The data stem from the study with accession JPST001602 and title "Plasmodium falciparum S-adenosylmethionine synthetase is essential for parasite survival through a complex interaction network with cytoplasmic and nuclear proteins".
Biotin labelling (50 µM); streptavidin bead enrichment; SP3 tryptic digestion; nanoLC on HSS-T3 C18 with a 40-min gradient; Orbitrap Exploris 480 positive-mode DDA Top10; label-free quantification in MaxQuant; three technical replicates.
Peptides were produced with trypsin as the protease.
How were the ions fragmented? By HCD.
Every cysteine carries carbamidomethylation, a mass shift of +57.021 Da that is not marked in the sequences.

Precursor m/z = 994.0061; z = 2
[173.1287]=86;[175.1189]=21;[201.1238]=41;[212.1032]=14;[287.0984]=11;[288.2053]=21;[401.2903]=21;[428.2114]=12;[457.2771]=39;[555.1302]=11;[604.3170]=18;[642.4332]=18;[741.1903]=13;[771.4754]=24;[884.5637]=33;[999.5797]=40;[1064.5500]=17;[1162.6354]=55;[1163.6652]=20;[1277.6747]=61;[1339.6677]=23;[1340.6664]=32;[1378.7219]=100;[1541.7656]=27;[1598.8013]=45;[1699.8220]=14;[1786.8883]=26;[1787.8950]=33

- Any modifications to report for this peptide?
  No modifications to list.

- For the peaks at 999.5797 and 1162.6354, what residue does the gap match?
  Observed difference: 163.0557. Matching residue: tyrosine (Y). Residue mass: 163.0633.

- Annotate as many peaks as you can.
  y1+ +R (175.1189), y2+ +L (288.2053), y3+ +I (401.2903), y5+ +QI (642.4332), y6+ +E (771.4754), y7+ +L (884.5637), y8+ +D (999.5797), y9+ +Y (1162.6354), y10+ +D (1277.6747), y11+ +T (1378.7219), y12+ +Y (1541.7656), y13+ +G (1598.8013), y15+ +ST (1786.8883), b2+ +TV (201.1238), b15+ (1699.8220), b5-H2O+ (428.2114), a2+ (173.1287), y15+ isotope (1787.8950)

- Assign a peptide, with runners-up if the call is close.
  TVSTGYTDYDLEQIILR - 99%

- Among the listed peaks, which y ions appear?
  y1, y2, y3, y5, y6, y7, y8, y9, y10, y11, y12, y13 and y15.

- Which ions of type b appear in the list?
  b2 and b15.

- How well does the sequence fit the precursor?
  The calculated value is m/z 994.0046, and the resulting error is +1.5 ppm.